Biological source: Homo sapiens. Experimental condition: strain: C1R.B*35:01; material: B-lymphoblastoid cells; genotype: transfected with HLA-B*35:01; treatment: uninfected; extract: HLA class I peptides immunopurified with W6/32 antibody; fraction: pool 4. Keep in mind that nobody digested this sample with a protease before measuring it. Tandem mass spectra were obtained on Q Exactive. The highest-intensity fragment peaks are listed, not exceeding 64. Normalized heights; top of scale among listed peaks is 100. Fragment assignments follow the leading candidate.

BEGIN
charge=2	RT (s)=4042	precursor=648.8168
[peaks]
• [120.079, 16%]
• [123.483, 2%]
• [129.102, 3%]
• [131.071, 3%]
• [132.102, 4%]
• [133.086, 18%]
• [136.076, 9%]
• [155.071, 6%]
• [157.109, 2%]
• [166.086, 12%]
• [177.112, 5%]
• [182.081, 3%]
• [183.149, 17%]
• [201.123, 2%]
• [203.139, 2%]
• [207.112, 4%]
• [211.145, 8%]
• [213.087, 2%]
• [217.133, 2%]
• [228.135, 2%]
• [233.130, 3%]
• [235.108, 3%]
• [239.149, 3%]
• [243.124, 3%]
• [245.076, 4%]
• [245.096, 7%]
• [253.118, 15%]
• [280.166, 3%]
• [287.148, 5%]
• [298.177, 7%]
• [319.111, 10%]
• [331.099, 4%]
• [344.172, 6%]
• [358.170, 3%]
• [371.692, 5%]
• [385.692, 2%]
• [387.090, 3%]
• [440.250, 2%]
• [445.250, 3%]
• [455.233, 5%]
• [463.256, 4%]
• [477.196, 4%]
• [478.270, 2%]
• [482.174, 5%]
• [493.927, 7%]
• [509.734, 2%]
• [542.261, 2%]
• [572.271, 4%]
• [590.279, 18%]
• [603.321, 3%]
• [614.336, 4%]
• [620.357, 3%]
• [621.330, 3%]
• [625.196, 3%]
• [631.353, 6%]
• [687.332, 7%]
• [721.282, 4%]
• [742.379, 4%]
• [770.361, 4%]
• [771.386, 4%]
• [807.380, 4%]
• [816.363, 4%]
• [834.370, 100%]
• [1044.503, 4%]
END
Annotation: 166.086: y1 +F, 253.118: y2 +S, 463.256: y4 +PL, 211.145: b2 +IP, 590.279: b5 +YSE, 687.332: b6 +P, 834.370: b7 +M[Oxidation], 1044.503: b9 +PL, 235.108: y2-18, 445.250: y4-18, 572.271: b5-18, 816.363: b7-18, 183.149: a2, 201.123: LS internal, 245.096: PM[Oxidation] internal, 280.166: PLS-18 internal, 298.177: PLS internal, 455.233: PM[Oxidation]PL internal, 477.196: PYSE internal, 542.261: PM[Oxidation]PLS internal, 721.282: PYSEPM[Oxidation] internal, 120.079: F immonium, 136.076: Y immonium
Rank 1: IPYSEPM[Oxidation]PLSF [firm]
Mods: oxidation on M7
Formula: C61H89N11O18S
Theoretical neutral mass: 1295.6108 Da
Intensity explained: 61%
Bond coverage: 6 of 10
Measured neutral mass: 1295.619 Da
Stretches of unproven order: I1-P2, Y3-E5, P8-L9